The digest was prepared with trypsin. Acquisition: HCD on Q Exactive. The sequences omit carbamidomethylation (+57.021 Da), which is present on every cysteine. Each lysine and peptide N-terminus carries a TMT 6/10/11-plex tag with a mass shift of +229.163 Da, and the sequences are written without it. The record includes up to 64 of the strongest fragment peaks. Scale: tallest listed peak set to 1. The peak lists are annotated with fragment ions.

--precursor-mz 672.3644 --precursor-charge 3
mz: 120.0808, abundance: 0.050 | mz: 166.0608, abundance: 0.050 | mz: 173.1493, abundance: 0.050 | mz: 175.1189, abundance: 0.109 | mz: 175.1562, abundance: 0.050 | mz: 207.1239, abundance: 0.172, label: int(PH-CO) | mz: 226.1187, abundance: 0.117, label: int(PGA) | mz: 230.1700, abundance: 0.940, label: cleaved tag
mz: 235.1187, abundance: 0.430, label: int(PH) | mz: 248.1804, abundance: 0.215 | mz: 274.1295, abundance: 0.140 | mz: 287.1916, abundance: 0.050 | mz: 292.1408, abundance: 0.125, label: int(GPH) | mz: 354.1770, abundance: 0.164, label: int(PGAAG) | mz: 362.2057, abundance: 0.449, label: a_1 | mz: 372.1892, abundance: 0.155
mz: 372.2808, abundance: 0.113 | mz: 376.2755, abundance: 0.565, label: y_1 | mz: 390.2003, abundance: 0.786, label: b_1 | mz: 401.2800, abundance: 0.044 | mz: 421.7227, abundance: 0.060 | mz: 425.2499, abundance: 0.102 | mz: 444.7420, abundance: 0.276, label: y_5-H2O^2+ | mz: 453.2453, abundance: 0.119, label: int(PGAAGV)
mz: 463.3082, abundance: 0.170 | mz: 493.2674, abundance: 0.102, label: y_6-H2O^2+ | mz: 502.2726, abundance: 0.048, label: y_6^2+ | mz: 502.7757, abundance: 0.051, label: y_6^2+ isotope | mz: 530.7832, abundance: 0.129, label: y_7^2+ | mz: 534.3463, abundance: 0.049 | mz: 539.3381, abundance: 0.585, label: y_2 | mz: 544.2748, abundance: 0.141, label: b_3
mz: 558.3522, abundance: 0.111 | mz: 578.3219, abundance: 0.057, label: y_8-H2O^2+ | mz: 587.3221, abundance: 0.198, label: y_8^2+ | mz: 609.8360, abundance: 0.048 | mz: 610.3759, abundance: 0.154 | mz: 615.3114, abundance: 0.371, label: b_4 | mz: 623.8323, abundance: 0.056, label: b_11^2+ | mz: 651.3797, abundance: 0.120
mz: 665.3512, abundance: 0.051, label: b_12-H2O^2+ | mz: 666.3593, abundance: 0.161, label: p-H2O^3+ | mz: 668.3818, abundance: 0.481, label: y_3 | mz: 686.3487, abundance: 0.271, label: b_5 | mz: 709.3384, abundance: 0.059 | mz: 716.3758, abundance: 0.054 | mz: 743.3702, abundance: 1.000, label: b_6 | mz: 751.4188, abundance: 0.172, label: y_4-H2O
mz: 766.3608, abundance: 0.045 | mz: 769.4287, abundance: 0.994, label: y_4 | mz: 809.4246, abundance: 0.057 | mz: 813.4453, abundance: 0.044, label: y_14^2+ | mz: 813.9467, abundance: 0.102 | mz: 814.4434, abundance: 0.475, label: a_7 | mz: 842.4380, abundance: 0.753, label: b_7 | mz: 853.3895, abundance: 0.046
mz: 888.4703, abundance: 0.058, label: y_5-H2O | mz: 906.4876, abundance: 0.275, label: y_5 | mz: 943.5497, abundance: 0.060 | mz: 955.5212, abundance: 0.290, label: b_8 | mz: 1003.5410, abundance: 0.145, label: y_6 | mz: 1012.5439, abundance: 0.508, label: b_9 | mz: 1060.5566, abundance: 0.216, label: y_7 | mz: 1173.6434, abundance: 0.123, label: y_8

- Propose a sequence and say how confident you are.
  CPGAAGVLGPHTEYK 0.99

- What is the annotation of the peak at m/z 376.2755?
  The signal at m/z 376.2755 is annotated y_1: the last residue (K), charge 1+.